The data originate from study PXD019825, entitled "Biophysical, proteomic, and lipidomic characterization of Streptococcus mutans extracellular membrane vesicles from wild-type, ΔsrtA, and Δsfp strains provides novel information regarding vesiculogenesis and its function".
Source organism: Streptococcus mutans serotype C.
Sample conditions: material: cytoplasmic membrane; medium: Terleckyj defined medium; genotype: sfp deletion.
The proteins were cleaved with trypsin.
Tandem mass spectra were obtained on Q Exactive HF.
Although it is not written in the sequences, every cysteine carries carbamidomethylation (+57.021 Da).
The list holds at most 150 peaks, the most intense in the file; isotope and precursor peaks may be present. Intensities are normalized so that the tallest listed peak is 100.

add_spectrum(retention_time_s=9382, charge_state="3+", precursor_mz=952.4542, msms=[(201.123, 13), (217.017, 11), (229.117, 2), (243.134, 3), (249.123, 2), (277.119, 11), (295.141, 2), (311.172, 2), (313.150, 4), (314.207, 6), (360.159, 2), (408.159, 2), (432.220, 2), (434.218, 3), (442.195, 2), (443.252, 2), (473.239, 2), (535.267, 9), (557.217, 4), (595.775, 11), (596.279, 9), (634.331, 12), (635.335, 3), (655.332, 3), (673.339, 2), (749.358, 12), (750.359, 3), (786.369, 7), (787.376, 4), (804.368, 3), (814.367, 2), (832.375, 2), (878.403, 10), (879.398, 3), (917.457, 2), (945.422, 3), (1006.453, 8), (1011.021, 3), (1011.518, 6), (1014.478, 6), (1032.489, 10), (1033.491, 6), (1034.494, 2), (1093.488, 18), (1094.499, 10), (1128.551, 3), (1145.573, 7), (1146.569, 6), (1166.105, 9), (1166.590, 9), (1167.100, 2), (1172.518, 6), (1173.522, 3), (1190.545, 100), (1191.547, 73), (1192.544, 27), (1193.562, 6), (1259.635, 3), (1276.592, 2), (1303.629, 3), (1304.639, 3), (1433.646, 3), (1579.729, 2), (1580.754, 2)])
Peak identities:
434.218: y3
535.267: y4
634.331: y5
749.358: y6
878.403: y7
1006.453: y8
1093.488: y9
1190.545: y10
595.775: y10++
1303.629: y11
1579.729: y13
201.123: b2
314.207: b3
443.252: b4
673.339: b6
804.368: b7
917.457: b8
1032.489: b9
1145.573: b10
1172.518: y10-H2O
655.332: b6-H2O
786.369: b7-H2O
1014.478: b9-H2O
229.117: LD internal
243.134: IE internal
249.123: FE-CO internal
277.119: FE internal
295.141: PSQ-H2O internal
313.150: PSQ internal
360.159: MLD internal
408.159: MFE internal
442.195: PSQE internal
473.239: MLDL internal
557.217: PSQED internal
596.279: y10++ isotope
635.335: y5 isotope
750.359: y6 isotope
787.376: b7-H2O isotope
879.398: y7 isotope
1033.491: b9 isotope
1034.494: b9 2nd isotope
1094.499: y9 isotope
1146.569: b10 isotope
1173.522: y10-H2O isotope
1191.547: y10 isotope
1192.544: y10 2nd isotope
1304.639: y11 isotope
Match: SIIEETMLDLMFEIPSQEDVTCVR
Conf.: 99%
Molecular formula: C122H199N29O43S3
Calculated monoisotopic mass: 2854.3439 Da
Precursor mass error: -1.1 ppm
Backbone bonds with an ion: 18 of 23
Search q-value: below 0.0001
Source protein: ATP-dependent Clp protease ATP-binding subunit ClpX (clpX, Q8DUI0)
Location: 369-392
Taxon: Streptococcus mutans
Order taken from the database: S1-I2, E5-T6, F12-E13, C22-R24